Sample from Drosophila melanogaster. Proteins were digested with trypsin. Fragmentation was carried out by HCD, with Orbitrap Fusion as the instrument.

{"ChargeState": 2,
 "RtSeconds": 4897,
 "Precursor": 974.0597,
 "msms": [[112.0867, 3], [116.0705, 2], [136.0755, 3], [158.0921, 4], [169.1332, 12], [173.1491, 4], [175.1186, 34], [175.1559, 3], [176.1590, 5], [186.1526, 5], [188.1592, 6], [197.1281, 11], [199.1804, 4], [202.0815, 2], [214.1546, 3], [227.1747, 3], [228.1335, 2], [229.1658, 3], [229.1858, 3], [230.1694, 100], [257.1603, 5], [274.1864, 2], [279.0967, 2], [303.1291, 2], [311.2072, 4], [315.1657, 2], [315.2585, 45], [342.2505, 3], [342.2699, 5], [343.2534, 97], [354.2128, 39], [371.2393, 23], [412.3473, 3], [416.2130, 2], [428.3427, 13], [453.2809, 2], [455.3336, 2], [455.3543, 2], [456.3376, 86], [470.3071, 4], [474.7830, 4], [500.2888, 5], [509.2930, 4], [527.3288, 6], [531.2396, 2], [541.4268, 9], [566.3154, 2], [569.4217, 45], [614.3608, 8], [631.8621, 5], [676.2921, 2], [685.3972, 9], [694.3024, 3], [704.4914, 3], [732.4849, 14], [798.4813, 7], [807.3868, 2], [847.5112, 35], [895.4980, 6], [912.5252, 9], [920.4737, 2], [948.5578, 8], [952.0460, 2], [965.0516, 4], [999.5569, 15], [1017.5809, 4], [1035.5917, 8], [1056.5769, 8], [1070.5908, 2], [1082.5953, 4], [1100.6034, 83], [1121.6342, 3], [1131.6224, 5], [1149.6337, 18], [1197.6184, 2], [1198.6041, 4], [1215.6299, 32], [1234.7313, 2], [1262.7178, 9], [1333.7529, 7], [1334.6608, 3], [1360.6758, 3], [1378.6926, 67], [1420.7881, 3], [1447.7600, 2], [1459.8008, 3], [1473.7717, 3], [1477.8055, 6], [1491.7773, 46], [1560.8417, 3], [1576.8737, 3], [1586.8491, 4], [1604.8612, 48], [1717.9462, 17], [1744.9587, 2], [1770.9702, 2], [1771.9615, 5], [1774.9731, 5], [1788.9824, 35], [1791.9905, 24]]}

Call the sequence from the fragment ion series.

Precursor m/z 974.0597 at 2+ works out to 1946.105 Da neutral mass.

The y-ion series, read from the C-terminus, with a start of 19.018 (water plus a proton):
y1 175.1186: +156.1008 = R
y2 274.1864: +99.0678 = V
y3 371.2393: +97.0529 = P
y4 470.3071: +99.0678 = V
y5 527.3288: +57.0217 = G
y6 614.3608: +87.0320 = S
y7 685.3972: +71.0364 = A
y8 798.4813: +113.0841 = L/I
y9 912.5252: +114.0439 = N
y10 999.5569: +87.0317 = S
y11 1100.6034: +101.0465 = T
y12 1215.6299: +115.0265 = D
y13 1378.6926: +163.0627 = Y
y14 1491.7773: +113.0847 = L/I
y15 1604.8612: +113.0839 = L/I
From the final y ion to the full peptide (MH+): 342.25 = L/I with the terminal +229.16

b-ion ladder, read starting at the N-terminus, from a single proton (1.007):
b1 343.2534: +342.2461 = L/I with the terminal +229.16
b2 456.3376: +113.0842 = L/I
b3 569.4217: +113.0841 = L/I
b4 732.4849: +163.0632 = Y
b5 847.5112: +115.0263 = D
b6 948.5578: +101.0466 = T
b7 1035.5917: +87.0339 = S
b8 1149.6337: +114.0420 = N
b9 1262.7178: +113.0841 = L/I
b10 1333.7529: +71.0351 = A
b11 1420.7881: +87.0352 = S
b12 1477.8055: +57.0174 = G
b13 1576.8737: +99.0682 = V
Last b ion to MH+ minus water: 352.23 = a gap, not read here

The assignment is [TMT6plex]-LLIYDTSNLASGVPVR, and calculation gives its mass as 1946.104 Da. The mass differences alone cannot distinguish L from I.

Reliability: high, 99%
Marked peaks: 112.0867 = imm. R-NH3 | 136.0755 = imm. Y | 158.0921 = y1-NH3 | 169.1332 = int(VP-CO) | 175.1186 = y1 | 197.1281 = int(VP) | 199.1804 = int(LI-CO) | 202.0815 = int(SN) | 227.1747 = int(LI) | 228.1335 = int(NL) | 230.1694 = tag ion | 257.1603 = y2-NH3 | 274.1864 = y2 | 279.0967 = int(YD) | 303.1291 = int(TSN) | 315.1657 = int(SNL) | 315.2585 = a1 | 343.2534 = b1 | 354.2128 = y3-NH3 | 371.2393 = y3 | 416.2130 = int(TSNL) | 428.3427 = a2 | 453.2809 = y4-NH3 | 456.3376 = b2 | 470.3071 = y4 | 527.3288 = y5 | 541.4268 = a3 | 569.4217 = b3 | 614.3608 = y6 | 685.3972 = y7 | 704.4914 = a4 | 732.4849 = b4 | 798.4813 = y8 | 847.5112 = b5 | 895.4980 = y9-NH3 | 912.5252 = y9 | 948.5578 = b6 | 965.0516 = p-H2O++ | 999.5569 = y10 | 1017.5809 = b7-H2O | 1035.5917 = b7 | 1082.5953 = y11-H2O | 1100.6034 = y11 | 1121.6342 = a8 | 1131.6224 = b8-H2O | 1149.6337 = b8 | 1197.6184 = y12-H2O | 1198.6041 = y12-NH3 | 1215.6299 = y12 | 1262.7178 = b9 | 1333.7529 = b10 | 1360.6758 = y13-H2O | 1378.6926 = y13 | 1420.7881 = b11 | 1459.8008 = b12-H2O | 1473.7717 = y14-H2O | 1477.8055 = b12 | 1491.7773 = y14 | 1576.8737 = b13 | 1586.8491 = y15-H2O | 1604.8612 = y15